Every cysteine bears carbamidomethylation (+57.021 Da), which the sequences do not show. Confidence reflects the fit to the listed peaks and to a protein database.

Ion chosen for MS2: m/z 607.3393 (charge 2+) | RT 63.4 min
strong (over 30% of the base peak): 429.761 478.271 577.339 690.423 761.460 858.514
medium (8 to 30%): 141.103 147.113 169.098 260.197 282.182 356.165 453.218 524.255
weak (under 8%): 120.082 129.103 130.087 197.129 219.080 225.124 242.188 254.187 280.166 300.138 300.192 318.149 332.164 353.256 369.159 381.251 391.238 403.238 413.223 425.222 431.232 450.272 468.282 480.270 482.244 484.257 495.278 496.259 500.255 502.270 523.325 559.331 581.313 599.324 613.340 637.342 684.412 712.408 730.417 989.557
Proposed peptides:
- (pyro)-QLMPALVSMLK [0.99]
Modifications: cyclisation to pyroglutamate on the N-terminus
Error: +2.5 ppm
Explained intensity: 93%
Protein: Programmed cell death protein 2-like (PDCD2L, Q9BRP1)
Protein's organism: Homo sapiens
Measured neutral mass: 1212.664 Da
Stretches of unproven order: Q1-L2
Peak labels: [(129.103, "y1-18"), (130.087, "y1-17"), (141.103, "PA-28 internal"), (147.113, "y1"), (169.098, "PA internal"), (197.129, "a2"), (219.080, "SM internal"), (225.124, "b2"), (242.188, "y2-18"), (260.197, "y2"), (280.166, "y5-18^2"), (282.182, "PAL internal"), (300.138, "MPA internal"), (300.192, "LVS internal"), (318.149, "VSM internal"), (332.164, "SML internal"), (356.165, "b3"), (381.251, "PALV internal"), (391.238, "y3"), (413.223, "LMPA internal"), (425.222, "a4"), (429.761, "y8^2"), (431.232, "LVSM internal"), (453.218, "b4"), (468.282, "PALVS internal"), (478.271, "y4"), (495.278, "y9^2"), (496.259, "a5"), (524.255, "b5"), (559.331, "y5-18"), (577.339, "y5"), (599.324, "PALVSM internal"), (637.342, "b6"), (690.423, "y6"), (761.460, "y7"), (858.514, "y8"), (989.557, "y9")]

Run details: In terms of species, the sample is from Homo sapiens. How were the ions fragmented? By HCD.